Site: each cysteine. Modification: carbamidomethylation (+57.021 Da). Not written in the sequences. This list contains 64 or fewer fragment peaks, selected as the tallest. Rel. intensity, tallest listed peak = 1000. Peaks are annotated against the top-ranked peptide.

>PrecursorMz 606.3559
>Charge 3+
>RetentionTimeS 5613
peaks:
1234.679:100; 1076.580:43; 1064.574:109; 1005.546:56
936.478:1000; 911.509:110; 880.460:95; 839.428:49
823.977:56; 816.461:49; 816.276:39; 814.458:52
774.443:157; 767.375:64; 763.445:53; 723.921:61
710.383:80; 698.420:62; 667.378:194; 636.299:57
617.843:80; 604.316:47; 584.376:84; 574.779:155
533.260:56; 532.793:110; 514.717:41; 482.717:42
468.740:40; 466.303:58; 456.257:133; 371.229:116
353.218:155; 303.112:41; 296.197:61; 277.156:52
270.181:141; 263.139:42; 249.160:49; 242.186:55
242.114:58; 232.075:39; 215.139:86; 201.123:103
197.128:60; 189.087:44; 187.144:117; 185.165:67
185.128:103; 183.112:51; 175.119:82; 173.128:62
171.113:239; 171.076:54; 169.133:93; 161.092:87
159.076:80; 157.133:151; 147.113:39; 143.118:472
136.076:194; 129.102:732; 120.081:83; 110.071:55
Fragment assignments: 136.076 [imm(Y)], 143.118 [a2], 171.113 [b2], 173.128 [internal-VT-CO], 175.119 [y1], 183.112 [internal-VT-H2O], 187.144 [internal-TI-CO], 197.128 [internal-TI-H2O], 201.123 [internal-VT], 215.139 [internal-TI], 242.186 [a3], 270.181 [b3], 353.218 [b4-H2O], 371.229 [b4], 466.303 [b5-H2O], 468.740 [y8^2], 532.793 [y9^2], 617.843 [y11^2], 667.378 [y12^2], 710.383 [y6], 723.921 [y13^2], 774.443 [y14^2], 823.977 [y15^2], 839.428 [y7], 936.478 [y8], 1064.574 [y9], 1234.679 [y11]
Top hit: GIVTIVGLKPETTYAVR - 99%
PTMs: none | Chemical formula: C83H141N21O24 | Explained intensity: 56% | Cleavages seen: 10 of 16 | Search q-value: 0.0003 | Neutral mass: 1816.046 Da

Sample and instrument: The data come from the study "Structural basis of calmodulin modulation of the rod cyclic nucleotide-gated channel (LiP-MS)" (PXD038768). Species of origin: Bos taurus. Digestion was done with trypsin. Spectra were recorded on Orbitrap Exploris 480 using HCD fragmentation.